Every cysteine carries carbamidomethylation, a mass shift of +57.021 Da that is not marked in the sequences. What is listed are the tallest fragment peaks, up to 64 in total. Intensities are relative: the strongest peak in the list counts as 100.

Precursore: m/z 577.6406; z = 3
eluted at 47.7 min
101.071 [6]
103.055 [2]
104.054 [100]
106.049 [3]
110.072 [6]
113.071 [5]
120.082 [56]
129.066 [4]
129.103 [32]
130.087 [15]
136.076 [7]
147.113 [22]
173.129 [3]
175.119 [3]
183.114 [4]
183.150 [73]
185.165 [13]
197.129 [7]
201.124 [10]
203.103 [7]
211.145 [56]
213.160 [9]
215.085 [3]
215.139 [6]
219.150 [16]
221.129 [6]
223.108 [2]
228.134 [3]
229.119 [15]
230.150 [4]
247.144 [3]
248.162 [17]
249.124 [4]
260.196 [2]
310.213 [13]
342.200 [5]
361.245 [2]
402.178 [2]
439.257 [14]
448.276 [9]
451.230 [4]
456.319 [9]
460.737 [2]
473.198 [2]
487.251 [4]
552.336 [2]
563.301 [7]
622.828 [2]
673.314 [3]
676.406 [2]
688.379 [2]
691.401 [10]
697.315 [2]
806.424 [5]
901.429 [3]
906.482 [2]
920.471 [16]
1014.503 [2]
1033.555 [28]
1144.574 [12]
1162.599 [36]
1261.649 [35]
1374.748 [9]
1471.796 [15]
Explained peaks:
m/z 101.071: a2
m/z 104.054: Imm-M
m/z 129.066: b2
m/z 129.103: y1-18
m/z 130.087: y1-17
m/z 147.113: y1
m/z 173.129: internal-SL-28
m/z 183.114: internal-SL-18
m/z 183.150: internal-PL-28
m/z 185.165: internal-LV-28
m/z 197.129: internal-LT-18
m/z 201.124: internal-SL
m/z 211.145: internal-PL
m/z 213.160: internal-LV
m/z 215.139: internal-LT
m/z 228.134: internal-LN
m/z 229.119: internal-VE
m/z 230.150: y2-18
m/z 248.162: y2
m/z 310.213: internal-PLV
m/z 342.200: internal-LVE
m/z 361.245: y3
m/z 439.257: internal-PLVE
m/z 448.276: y4
m/z 460.737: y8^2+
m/z 473.198: internal-NDKD
m/z 552.336: internal-PLVEL
m/z 563.301: y5
m/z 622.828: y11-17^2+
m/z 691.401: y6
m/z 806.424: y7
m/z 920.471: y8
m/z 1033.555: y9
m/z 1144.574: y10-18
m/z 1162.599: y10
m/z 1261.649: y11
m/z 1374.748: y12
m/z 1471.796: y13
Sequence: AGMPLVELNDKDSLTK [99%]
Modifications: none | Elemental formula: C74H127N19O26S | Precursor error: +4.6 ppm | Cleavages seen: 14 of 15 | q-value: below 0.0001 | Source protein: V-type ATP synthase subunit I (atpI, A0A0B7GQ65) | Protein positions: 240-255 | Precursor neutral mass: 1729.900 Da | Order not shown by the fragments: A1-G2

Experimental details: enzyme=trypsin. Run on Q Exactive.